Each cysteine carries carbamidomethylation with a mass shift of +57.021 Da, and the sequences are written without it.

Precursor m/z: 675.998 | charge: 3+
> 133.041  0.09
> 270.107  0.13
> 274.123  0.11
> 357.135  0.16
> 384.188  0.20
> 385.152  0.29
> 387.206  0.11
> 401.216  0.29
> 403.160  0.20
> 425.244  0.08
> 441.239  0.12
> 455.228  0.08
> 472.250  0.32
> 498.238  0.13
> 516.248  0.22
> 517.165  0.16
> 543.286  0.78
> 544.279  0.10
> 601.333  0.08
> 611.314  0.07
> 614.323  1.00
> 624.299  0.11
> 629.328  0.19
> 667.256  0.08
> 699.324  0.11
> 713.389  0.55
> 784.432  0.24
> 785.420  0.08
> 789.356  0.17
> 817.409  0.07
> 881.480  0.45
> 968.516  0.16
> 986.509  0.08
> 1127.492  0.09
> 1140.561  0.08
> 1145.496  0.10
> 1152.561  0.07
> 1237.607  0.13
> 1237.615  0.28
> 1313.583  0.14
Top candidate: ELCLLCPGDSPAVAAAPER 0.99
Modified residues: only the fixed ones
Chemical formula: C85H140N24O29S2
Calculated monoisotopic mass: 2024.9659 Da
Bond coverage: 13 of 18
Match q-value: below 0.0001
Measured neutral mass: 2024.972 Da
Residues the ladder does not order: E1-C3, G8-D9, P17-R19
Assignments: 270.107 int. PGD; 274.123 int. LC; 384.188 y3-NH3; 385.152 b3-H2O; 387.206 int. LCL; 401.216 y3; 403.160 b3; 441.239 y9(2+); 455.228 y4-NH3; 472.250 y4; 498.238 b4-H2O; 516.248 b4; 543.286 y5; 601.333 a5; 611.314 b5-H2O; 614.323 y6; 629.328 b5; 699.324 y14(2+); 713.389 y7; 784.432 y8; 789.356 b6; 881.480 y9; 968.516 y10; 1127.492 b10-H2O; 1140.561 y12; 1145.496 b10; 1237.615 y13; 1313.583 b12

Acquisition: Species sampled: Sus scrofa domesticus. The protein sample was treated with trypsin for digestion. Instrument for these spectra: TripleTOF 5600.